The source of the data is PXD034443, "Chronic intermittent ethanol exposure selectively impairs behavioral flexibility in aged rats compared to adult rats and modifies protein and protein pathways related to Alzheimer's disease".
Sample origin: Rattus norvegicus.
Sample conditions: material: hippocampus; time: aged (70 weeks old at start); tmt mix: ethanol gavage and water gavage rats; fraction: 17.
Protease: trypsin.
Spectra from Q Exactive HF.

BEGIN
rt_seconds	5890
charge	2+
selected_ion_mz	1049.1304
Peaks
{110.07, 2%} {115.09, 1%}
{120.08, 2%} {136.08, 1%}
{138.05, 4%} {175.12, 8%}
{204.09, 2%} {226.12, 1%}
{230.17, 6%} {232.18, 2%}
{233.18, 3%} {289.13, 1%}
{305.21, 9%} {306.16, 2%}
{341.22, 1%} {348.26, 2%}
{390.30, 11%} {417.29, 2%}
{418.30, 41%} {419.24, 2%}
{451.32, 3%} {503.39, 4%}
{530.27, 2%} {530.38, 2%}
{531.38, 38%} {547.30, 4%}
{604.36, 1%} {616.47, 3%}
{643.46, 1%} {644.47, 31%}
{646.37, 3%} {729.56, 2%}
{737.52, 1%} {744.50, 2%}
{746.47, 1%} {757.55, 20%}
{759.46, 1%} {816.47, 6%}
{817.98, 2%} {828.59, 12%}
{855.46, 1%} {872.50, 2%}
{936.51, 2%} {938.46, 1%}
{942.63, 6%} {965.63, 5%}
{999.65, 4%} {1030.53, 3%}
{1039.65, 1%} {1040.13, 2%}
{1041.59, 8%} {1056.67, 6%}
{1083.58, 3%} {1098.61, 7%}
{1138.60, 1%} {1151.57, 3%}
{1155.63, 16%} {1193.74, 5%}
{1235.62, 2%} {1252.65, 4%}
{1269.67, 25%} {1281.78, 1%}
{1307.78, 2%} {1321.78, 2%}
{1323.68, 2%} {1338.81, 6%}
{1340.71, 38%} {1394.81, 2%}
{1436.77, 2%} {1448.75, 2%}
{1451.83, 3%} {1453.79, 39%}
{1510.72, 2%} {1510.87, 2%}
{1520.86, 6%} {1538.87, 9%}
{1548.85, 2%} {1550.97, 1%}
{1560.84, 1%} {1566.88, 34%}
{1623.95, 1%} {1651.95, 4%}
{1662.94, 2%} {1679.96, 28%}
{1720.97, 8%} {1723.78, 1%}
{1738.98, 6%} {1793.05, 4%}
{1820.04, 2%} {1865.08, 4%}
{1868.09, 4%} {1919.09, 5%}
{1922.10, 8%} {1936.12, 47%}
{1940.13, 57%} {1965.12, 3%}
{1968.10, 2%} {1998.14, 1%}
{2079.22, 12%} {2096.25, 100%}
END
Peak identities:
175.12: y1 +R
306.16: y2 +M
419.24: y3 +I
547.30: y4 +Q
646.37: y5 +V
759.46: y6 +L
816.47: y7 +G
1041.59: y9 +PQ
1098.61: y10 +G
1155.63: y11 +G
1269.67: y12 +N
1340.71: y13 +A
1453.79: y14 +L
1566.88: y15 +I
1679.96: y16 +I
418.30: b1 +[+304.2071]-L
531.38: b2 +I
644.47: b3 +I
757.55: b4 +L
828.59: b5 +A
942.63: b6 +N
999.65: b7 +G
1056.67: b8 +G
1281.78: b10 +PQ
1338.81: b11 +G
289.13: y2-17
530.27: y4-17
1138.60: y11-17
1252.65: y12-17
1323.68: y13-17
1436.77: y14-17
1662.94: y16-17
1039.65: b8-17
1321.78: b11-17
390.30: a1
503.39: a2
616.47: a3
729.56: a4
1040.13: precursor-18^2
226.12: internal-PQ
341.22: internal-LVQ
305.21: cleaved tag
Candidates, best first: {"[+304.2071]-LIILANGGPQGLVQIMR": "secure"}
Elemental formula: C88[13C]7H166N24[15N]2O24S | Cleavages seen: 15 of 16 | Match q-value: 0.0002 | Protein's organism: Rattus norvegicus | Residues whose order the peaks leave open: P9-Q10